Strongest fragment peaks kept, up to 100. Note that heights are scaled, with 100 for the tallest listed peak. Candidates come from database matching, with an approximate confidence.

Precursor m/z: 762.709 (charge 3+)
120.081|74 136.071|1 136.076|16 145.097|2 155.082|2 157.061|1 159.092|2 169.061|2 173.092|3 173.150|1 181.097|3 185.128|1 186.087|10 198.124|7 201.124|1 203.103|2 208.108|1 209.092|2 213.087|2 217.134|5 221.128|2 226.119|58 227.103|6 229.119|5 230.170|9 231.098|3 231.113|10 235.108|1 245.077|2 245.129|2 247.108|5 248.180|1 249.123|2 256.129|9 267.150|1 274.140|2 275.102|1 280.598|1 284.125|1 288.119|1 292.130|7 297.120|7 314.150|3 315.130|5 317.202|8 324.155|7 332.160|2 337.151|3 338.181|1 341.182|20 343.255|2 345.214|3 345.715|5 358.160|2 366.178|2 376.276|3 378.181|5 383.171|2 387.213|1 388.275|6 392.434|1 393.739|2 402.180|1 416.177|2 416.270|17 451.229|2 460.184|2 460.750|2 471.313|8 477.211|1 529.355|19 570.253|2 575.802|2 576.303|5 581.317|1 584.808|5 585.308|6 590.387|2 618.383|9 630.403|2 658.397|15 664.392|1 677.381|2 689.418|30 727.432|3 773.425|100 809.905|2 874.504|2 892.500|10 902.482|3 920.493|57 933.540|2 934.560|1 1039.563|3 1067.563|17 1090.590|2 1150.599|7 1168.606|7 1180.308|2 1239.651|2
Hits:
- [TMT6plex]-SVLEDFFTATEGQYQPQP (confidence 0.99)
Elemental formula: C101[13C]4H153N22[15N]O34; Monoisotopic mass: 2285.1055 Da; Matched intensity: 76%; Bond coverage: 10 of 17; Precursor neutral mass: 2285.105 Da
Peak annotations:
mz,ion
120.081,imm F
136.076,imm Y
145.097,int TA-CO
155.082,int TA-H2O
173.092,int TA
186.087,int GQ
203.103,int TE-CO
213.087,int TE-H2O
221.128,int FT-CO
226.119,y2-H2O
227.103,y2-NH3
230.170,intact tag
231.098,int TE
231.113,int FT-H2O
245.077,int ED
249.123,int FT
256.129,int TAT-H2O
274.140,int TAT
288.119,int TEG
292.130,int QY
297.120,int EGQ-H2O
315.130,int EGQ
317.202,b1
324.155,y3-NH3
341.182,y3
358.160,int LED
388.275,a2
416.177,int TEGQ
416.270,b2
451.229,y4-H2O
477.211,int GQYQ
529.355,b3
630.403,a4
658.397,b4
773.425,b5
892.500,a6
902.482,b6-H2O
920.493,b6
1039.563,a7
1067.563,b7
1150.599,b8-H2O
1168.606,b8
1239.651,b9

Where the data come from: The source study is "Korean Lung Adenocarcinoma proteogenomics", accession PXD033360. Material from Homo sapiens was analysed. Recorded for this sample: material: lung tissue; clinical group: never-smoker lung adenocarcinoma without EGFR or ALK alteration; extract: tryptic peptides, high-pH reversed-phase fraction, global proteome; fraction: 12. Cleavage enzyme: trypsin. Mass spectrometer Q Exactive, fragmentation HCD.